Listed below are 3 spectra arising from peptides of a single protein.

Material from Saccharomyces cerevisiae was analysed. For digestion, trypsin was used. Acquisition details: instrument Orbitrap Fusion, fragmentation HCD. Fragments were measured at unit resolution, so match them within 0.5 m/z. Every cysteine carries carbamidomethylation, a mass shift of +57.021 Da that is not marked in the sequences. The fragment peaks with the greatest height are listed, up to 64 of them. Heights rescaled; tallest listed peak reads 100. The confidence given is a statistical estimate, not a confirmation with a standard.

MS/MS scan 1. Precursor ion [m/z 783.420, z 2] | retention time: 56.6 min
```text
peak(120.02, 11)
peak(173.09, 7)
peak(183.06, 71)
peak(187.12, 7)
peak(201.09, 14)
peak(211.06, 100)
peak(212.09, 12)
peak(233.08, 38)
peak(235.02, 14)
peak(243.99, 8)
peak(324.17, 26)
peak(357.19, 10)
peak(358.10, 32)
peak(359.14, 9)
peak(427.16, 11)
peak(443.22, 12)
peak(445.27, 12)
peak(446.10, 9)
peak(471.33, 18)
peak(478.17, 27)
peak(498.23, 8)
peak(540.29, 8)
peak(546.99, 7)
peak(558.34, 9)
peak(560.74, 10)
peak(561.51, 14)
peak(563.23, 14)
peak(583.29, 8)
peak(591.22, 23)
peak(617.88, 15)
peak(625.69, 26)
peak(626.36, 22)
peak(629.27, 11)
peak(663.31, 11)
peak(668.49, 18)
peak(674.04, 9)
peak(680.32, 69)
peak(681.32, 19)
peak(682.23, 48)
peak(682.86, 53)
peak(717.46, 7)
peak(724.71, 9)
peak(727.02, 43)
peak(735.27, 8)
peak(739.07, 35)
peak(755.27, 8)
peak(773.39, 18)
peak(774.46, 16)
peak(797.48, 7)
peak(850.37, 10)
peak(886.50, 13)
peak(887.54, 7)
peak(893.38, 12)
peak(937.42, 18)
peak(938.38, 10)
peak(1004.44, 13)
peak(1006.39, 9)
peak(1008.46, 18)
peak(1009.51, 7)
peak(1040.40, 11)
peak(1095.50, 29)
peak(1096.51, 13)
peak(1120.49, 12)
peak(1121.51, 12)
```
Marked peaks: 120.02 imm F, 183.06 a2, 211.06 b2, 324.17 b3, 443.22 a4, 471.33 b4, 540.29 b5-18, 558.34 b5, 583.29 y5, 629.27 b6, 663.31 y6-17, 680.32 y6, 681.32 y6+i, 682.23 b13(2+), 727.02 y14(2+), 739.07 b14(2+), 755.27 b8-18, 773.39 b8, 850.37 y8, 886.50 b9, 887.54 b9+i, 937.42 y9, 938.38 y9+i, 1008.46 y10, 1009.51 y10+i, 1095.50 y11, 1096.51 y11+i, 1120.49 b11
Potential peptides:
1. IPIFSASGLPHNEIA (confidence 0.99)

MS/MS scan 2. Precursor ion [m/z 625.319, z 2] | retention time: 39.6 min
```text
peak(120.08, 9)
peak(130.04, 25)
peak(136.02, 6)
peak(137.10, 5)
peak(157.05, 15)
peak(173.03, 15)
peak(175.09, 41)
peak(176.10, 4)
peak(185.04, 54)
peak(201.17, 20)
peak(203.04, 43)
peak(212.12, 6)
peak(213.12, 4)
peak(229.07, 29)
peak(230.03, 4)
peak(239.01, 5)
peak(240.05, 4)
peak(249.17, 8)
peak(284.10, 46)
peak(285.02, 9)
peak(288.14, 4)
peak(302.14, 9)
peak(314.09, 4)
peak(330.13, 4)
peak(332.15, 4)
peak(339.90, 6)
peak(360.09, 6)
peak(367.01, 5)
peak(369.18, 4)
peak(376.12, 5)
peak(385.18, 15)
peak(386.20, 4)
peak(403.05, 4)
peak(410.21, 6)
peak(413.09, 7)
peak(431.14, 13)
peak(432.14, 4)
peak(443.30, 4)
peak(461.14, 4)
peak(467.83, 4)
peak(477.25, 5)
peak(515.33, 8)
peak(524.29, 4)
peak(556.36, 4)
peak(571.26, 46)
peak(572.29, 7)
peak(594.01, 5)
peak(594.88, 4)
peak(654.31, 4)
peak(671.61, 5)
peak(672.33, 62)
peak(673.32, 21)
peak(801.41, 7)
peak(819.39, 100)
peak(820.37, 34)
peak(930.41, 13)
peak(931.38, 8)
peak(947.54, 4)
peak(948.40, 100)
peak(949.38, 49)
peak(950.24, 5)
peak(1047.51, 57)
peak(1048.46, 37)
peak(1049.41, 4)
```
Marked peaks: 120.08 imm F, 175.09 a2, 185.04 y1, 203.04 b2, 284.10 b3-18, 302.14 b3, 385.18 y3, 386.20 y3+i, 410.21 y7(2+), 413.09 b4-18, 431.14 b4, 432.14 b4+i, 515.33 y9-18(2+), 524.29 y9(2+), 571.26 y5, 572.29 y5+i, 654.31 y6-18, 672.33 y6, 673.32 y6+i, 801.41 y7-18, 819.39 y7, 820.37 y7+i, 930.41 y8-18, 948.40 y8, 949.38 y8+i, 1047.51 y9, 1048.46 y9+i
Potential peptides:
1. TTVEFTGESLR[Label:13C(6)15N(4)] (confidence 0.99)

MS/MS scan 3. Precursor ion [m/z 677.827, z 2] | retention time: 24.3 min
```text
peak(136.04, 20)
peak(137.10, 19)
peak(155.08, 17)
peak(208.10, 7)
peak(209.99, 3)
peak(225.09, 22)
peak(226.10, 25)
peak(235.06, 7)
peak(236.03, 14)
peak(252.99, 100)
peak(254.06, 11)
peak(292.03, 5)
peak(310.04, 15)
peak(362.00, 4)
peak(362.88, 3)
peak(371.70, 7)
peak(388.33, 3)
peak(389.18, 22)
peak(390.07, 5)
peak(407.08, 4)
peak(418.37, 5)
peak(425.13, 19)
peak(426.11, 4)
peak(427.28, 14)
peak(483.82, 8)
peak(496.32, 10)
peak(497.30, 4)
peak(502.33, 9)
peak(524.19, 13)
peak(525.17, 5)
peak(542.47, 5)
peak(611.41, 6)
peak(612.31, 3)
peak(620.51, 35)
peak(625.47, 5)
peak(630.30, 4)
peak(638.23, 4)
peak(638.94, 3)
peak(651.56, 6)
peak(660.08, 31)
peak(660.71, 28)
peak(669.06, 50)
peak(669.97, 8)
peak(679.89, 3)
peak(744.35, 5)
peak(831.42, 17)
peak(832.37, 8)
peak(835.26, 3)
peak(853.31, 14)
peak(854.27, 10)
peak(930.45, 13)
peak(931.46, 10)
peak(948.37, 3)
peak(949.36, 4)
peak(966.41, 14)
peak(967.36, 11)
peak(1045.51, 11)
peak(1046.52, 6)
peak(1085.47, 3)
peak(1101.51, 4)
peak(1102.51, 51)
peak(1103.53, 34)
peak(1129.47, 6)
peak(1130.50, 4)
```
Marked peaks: 136.04 imm Y, 155.08 y1, 208.10 y2-18, 225.09 a2, 226.10 y2, 235.06 b2-18, 236.03 b2-17, 252.99 b2, 292.03 b3-18, 310.04 b3, 389.18 y3, 390.07 y3+i, 407.08 b4-18, 425.13 b4, 426.11 b4+i, 427.28 b8(2+), 502.33 y4, 524.19 b5, 525.17 b5+i, 620.51 y11(2+), 630.30 y5, 669.06 p-18(2+), 744.35 y6, 831.42 y7, 832.37 y7+i, 835.26 b8-18, 853.31 b8, 854.27 b8+i, 930.45 y8, 931.46 y8+i, 948.37 b9-18, 949.36 b9-17, 966.41 b9, 1045.51 y9, 1046.52 y9+i, 1085.47 y10-17, 1101.51 a10, 1102.51 y10, 1103.53 y10+i, 1129.47 b10, 1130.50 b10+i
Potential peptides:
1. DHGDVSNQLYAK[Label:13C(6)15N(2)] (confidence 0.99)

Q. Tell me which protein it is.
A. V-type proton ATPase subunit B (VMA2, P16140).

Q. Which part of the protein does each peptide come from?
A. TTVEFTGESLR (91-101), IPIFSASGLPHNEIA (170-184), DHGDVSNQLYAK (395-406).

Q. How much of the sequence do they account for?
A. Out of 517 residues, 38; that is 7%.